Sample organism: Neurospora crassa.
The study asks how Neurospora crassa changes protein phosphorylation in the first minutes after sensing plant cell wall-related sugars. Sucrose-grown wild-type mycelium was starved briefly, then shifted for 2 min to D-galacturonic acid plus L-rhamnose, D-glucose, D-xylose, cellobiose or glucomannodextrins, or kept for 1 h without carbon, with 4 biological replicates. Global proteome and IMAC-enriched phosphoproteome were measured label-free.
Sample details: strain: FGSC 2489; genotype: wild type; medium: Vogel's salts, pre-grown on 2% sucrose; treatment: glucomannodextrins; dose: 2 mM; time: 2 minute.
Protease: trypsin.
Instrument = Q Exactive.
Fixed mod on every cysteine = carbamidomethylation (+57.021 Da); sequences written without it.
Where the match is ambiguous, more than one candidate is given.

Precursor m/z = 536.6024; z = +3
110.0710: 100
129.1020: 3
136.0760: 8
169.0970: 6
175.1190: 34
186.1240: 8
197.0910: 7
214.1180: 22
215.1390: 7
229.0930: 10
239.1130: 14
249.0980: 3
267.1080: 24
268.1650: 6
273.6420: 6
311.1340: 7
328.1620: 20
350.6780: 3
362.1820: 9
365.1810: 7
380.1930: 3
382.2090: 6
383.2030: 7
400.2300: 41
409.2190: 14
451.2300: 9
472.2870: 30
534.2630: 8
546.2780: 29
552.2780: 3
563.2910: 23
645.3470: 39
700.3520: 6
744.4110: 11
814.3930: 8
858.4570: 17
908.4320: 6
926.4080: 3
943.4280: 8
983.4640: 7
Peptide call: HELATIENHYPQR - high, 99%
Modified residues: none
Elemental formula: C70H106N22O22
Mass error: +0.1 ppm
Cleavages seen: 10 of 12
Observed mass: 1606.785 Da
Marked peaks:
110.0710: 100 <immonium H>
129.1020: 3 <?>
136.0760: 8 <immonium Y>
169.0970: 6 <?>
175.1190: 34 <y1>
186.1240: 8 <?>
197.0910: 7 <?>
214.1180: 22 <?>
215.1390: 7 <int. TI>
229.0930: 10 <?>
239.1130: 14 <a2>
249.0980: 3 <b2-H2O>
267.1080: 24 <b2>
268.1650: 6 <?>
273.6420: 6 <?>
311.1340: 7 <?>
328.1620: 20 <?>
350.6780: 3 <y5++>
362.1820: 9 <b3-H2O>
365.1810: 7 <?>
380.1930: 3 <b3>
382.2090: 6 <?>
383.2030: 7 <y3-NH3>
400.2300: 41 <y3>
409.2190: 14 <?>
451.2300: 9 <b4>
472.2870: 30 <?>
534.2630: 8 <b5-H2O>
546.2780: 29 <?>
552.2780: 3 <b5>
563.2910: 23 <y4>
645.3470: 39 <?>
700.3520: 6 <y5>
744.4110: 11 <?>
814.3930: 8 <y6>
858.4570: 17 <?>
908.4320: 6 <?>
926.4080: 3 <y7-NH3>
943.4280: 8 <y7>
983.4640: 7 <?>